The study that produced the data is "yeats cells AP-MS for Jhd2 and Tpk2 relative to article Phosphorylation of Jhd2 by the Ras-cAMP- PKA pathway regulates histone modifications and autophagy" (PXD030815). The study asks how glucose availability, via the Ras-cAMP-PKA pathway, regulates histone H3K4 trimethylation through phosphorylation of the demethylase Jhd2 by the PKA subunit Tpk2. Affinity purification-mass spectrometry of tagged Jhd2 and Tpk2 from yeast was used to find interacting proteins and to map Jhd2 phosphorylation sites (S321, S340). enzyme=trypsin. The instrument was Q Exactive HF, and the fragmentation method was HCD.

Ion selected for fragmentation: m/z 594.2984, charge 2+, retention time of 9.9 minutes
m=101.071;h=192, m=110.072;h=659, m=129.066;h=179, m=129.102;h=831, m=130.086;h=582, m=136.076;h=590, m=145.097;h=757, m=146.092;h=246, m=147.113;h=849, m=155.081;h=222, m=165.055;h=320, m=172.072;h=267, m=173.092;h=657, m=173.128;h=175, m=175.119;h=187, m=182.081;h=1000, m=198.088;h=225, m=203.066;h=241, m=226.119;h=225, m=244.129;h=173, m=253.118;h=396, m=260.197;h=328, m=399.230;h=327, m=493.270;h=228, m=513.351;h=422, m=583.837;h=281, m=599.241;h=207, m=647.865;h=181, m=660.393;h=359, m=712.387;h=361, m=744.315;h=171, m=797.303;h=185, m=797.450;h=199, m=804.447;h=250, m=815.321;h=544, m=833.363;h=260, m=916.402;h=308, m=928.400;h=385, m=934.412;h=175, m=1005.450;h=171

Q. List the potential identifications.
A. SDSTHASEILK
Match probability: 99%

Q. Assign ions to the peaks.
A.
Imm-H	110.07
y_1-H2O	129.10
y_1-NH3	130.09
y_1	147.11
b_2	203.07
y_2	260.20
y_7²⁺	399.23
y_9²⁺	493.27
b_6	599.24
y_6	660.39
b_8-H2O	797.30
y_7	797.45
b_8	815.32
b_9	928.40

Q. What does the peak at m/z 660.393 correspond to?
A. The m/z 660.393 peak is y_6, meaning the last 6 residues (ASEILK), charge 1+.

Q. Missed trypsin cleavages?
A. It has none.

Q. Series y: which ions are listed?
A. y1, y2, y6, y7 and y9.

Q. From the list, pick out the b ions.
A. b2, b6, b8 and b9.